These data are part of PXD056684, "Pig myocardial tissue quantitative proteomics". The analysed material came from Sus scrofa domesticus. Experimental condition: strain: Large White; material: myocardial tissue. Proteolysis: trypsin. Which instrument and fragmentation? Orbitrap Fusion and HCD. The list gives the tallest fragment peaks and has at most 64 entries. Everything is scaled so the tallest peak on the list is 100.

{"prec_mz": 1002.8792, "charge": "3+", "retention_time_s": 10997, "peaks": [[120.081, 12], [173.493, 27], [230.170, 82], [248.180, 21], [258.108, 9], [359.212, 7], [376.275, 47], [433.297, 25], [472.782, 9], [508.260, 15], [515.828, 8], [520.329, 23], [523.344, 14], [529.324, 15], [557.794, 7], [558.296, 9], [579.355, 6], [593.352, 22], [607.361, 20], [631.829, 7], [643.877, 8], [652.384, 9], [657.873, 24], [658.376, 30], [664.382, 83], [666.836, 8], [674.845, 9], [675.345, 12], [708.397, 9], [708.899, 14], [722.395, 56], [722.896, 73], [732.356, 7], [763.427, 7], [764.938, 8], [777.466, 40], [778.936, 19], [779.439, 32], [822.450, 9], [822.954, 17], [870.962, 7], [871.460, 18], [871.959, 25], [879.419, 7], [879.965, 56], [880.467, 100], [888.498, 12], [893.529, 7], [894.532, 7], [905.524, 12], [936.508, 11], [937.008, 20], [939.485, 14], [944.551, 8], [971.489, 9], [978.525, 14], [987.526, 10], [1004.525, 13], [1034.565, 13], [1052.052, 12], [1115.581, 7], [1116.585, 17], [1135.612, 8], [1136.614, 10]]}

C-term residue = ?
Lysine [K].

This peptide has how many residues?
The peptide is 21 residues long.

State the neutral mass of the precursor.
The neutral mass is 3005.616 Da, from (m/z − 1.00728) × 3.

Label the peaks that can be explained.
intact tag: 230.170
QE internal: 258.108
b1: 359.212
y1: 376.275
y2: 433.297
b4^2: 472.782
y3: 520.329
b5^2: 529.324
b6^2: 593.352
y4: 607.361
b7^2: 657.873
b7^2 isotope: 658.376
y5: 664.382
b8^2: 722.395
b8^2 isotope: 722.896
y6: 777.466
b9^2: 778.936
b9^2 isotope: 779.439
b10^2: 822.450
b10^2 isotope: 822.954
b11-H2O^2: 870.962
b11-NH3^2: 871.460
b11-NH3^2 isotope: 871.959
b11^2: 879.965
b11^2 isotope: 880.467
y7-NH3: 888.498
y7: 905.524
b12^2: 936.508
b12^2 isotope: 937.008
b4: 944.551
b13-NH3^2: 978.525
y8: 1034.565
b15^2: 1115.581
y9: 1135.612
y9 isotope: 1136.614

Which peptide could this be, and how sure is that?
- [+229.1629]-ENK[+229.1629]NLQEEISDLTEQLGSSGK[+229.1629] - 99%

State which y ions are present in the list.
y1, y2, y3, y4, y5, y6, y7, y8 and y9.

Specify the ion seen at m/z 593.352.
Peak at m/z 593.352, assigned b6^2: the first 6 residues (ENKNLQ), charge 2+.

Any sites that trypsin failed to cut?
Number missed: 1, directly after K3.